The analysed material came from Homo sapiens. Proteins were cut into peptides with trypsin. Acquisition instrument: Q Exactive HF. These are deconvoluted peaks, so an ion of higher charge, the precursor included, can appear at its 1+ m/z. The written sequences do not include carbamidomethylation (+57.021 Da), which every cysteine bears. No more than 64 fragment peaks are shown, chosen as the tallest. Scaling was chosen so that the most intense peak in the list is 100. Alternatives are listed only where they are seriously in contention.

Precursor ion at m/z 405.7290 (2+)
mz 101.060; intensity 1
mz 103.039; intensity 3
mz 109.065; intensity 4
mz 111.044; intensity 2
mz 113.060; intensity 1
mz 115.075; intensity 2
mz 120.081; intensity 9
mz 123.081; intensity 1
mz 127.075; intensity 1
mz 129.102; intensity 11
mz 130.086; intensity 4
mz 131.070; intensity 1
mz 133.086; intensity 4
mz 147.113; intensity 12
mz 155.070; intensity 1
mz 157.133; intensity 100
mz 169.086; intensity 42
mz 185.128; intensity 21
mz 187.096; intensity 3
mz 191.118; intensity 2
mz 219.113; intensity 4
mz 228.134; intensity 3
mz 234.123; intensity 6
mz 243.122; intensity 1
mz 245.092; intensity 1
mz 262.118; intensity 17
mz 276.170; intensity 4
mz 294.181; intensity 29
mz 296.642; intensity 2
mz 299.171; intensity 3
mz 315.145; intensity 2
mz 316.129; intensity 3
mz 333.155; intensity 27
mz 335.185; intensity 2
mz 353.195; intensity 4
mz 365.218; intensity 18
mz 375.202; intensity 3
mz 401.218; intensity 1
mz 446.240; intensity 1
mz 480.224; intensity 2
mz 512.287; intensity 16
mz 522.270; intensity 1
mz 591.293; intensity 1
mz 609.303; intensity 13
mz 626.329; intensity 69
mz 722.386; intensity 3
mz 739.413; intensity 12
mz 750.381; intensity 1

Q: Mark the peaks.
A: 120.081 = immonium F, 129.102 = y1-H2O, 130.086 = y1-NH3, 147.113 = y1, 157.133 = a2, 185.128 = b2, 191.118 = internal-FA-CO, 219.113 = internal-FA, 228.134 = internal-LN, 234.123 = internal-NF-CO, 262.118 = internal-NF, 276.170 = y2-H2O, 294.181 = y2, 299.171 = b3, 333.155 = internal-NFA, 365.218 = y3, 375.202 = internal-LNF, 446.240 = b4, 480.224 = internal-NFAF, 512.287 = y4, 609.303 = y5-NH3, 626.329 = y5, 722.386 = y6-NH3, 739.413 = y6

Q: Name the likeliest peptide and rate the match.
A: ALNFAFK
Est. probability: 0.99

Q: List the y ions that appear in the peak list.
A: y1, y2, y3, y4, y5 and y6.

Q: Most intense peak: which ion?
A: At m/z 157.133: a2, corresponding to the first 2 residues (AL), charge 1+, minus CO.